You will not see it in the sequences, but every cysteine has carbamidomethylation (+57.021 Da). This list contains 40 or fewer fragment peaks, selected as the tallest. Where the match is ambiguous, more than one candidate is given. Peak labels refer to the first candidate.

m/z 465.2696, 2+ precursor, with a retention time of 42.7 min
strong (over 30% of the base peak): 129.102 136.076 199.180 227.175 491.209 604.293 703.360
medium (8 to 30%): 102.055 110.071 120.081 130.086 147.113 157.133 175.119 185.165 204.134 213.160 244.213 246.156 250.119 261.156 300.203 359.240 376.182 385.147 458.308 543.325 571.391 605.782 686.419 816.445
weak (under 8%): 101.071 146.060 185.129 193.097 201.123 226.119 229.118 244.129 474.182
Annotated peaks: 147.113: y1 +K, 261.156: y2 +N, 376.182: y3 +D, 491.209: y4 +D, 604.293: y5 +I, 703.360: y6 +V, 816.445: y7 +I, 227.175: b2 +II, 129.102: y1-H2O, 130.086: y1-NH3, 244.129: y2-NH3, 474.182: y4-NH3, 199.180: a2, 185.165: int(IV-CO), 201.123: int(ID-CO), 213.160: int(IV), 229.118: int(ID)
Best match: IIVIDDNK, high, 99%
Modified residues: none | Precursor error: +1.8 ppm | Backbone bonds with an ion: 7 of 7 | Measured neutral mass: 928.525 Da

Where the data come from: The sample is from Entamoeba histolytica HM-1:IMSS. Recorded for this sample: strain: HM-1:IMSS; material: trophozoites; genotype: HA-EhRacM overexpression; treatment: DSP crosslinking; medium: BIS medium; extract: anti-HA co-immunoprecipitation eluate. The proteins underwent trypsin digestion. Measured on Orbitrap Fusion Lumos.